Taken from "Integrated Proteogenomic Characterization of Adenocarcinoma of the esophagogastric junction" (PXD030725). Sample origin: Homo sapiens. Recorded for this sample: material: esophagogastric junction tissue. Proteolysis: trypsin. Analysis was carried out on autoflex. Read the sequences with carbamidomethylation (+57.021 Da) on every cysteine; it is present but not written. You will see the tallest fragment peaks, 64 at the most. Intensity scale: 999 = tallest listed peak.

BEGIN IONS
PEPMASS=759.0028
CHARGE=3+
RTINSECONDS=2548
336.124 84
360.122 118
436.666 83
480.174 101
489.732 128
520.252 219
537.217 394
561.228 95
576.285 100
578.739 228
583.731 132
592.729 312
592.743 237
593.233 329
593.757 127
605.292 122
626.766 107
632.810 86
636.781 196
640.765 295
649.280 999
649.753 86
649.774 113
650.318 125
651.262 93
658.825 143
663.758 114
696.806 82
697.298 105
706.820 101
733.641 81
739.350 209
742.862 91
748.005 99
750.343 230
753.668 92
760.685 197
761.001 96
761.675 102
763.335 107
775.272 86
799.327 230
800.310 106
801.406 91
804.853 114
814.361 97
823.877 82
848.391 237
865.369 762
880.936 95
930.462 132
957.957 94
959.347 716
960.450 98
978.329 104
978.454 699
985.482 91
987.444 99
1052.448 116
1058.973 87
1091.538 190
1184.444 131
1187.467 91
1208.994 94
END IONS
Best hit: SSAETHADCPQLLDTEDMVR
Certainty: 90%
Modifications: only the fixed ones | Elemental formula: C91H147N27O37S2 | Matched intensity: 55% | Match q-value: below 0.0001 | Observed mass: 2273.987 Da | Order not shown by the fragments: S1-D8, P10-Q11, T15-E16, D17-R20
Peaks accounted for: 649.280 = b12 2+, 865.369 = y7, 959.347 = b9, 978.454 = y8, 593.233 = b11 2+ M+1, 592.729 = b11 2+, 640.765 = b12-NH3 2+, 750.343 = y6, 799.327 = b8, 520.252 = y4, 1091.538 = y9, 658.825 = y11 2+, 583.731 = b11-H2O 2+, 1184.444 = b11, 489.732 = y8 2+, 650.318 = y11-NH3 2+, 804.853 = b15-H2O 2+, 763.335 = b14 2+, 697.298 = b13-NH3 2+, 480.174 = b9 2+, 960.450 = y8-H2O, 696.806 = b13-H2O 2+